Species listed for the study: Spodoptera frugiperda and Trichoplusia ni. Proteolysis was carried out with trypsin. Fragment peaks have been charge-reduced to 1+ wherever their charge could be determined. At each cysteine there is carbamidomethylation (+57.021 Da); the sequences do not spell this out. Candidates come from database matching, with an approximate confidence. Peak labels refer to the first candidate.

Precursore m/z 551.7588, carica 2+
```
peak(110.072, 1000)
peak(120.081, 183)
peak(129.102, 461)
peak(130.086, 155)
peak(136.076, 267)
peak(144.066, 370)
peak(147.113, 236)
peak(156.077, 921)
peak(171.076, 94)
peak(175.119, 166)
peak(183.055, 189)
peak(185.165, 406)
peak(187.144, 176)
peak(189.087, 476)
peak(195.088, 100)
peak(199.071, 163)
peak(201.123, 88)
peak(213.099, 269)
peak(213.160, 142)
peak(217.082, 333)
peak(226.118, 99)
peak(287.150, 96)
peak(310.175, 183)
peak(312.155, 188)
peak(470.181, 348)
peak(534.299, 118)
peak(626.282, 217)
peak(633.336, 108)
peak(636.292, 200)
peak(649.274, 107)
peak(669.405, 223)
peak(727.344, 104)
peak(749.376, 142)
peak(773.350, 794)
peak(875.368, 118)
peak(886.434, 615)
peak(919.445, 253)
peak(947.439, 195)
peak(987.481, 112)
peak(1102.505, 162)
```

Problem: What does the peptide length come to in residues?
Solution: Residue count: 9.

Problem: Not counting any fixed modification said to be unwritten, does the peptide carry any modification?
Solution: No, nothing to report.

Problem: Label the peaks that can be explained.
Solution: H immonium = 110.072, y1 = 156.077, y6 = 773.350, y7 = 886.434, a2 = 189.087, y4 = 470.181, b2 = 217.082, y2 = 213.099, a8 = 919.445, y5 = 626.282, b8 = 947.439, b3-H2O = 312.155, F immonium = 120.081, b2-H2O = 199.071, precursor = 1102.505, y8 = 987.481, b5 = 633.336, y2-H2O = 195.088

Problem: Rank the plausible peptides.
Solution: DTLFRPCGH (99%)

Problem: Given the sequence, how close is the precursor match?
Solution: Since the calculated m/z is 551.7586, the error works out to +0.4 ppm.

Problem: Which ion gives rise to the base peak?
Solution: The peak at m/z 110.072 is H immonium: the immonium ion of histidine.

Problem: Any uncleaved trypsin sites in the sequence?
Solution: The peptide contains none.

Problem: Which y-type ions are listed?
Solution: y1, y2, y4, y5, y6, y7 and y8.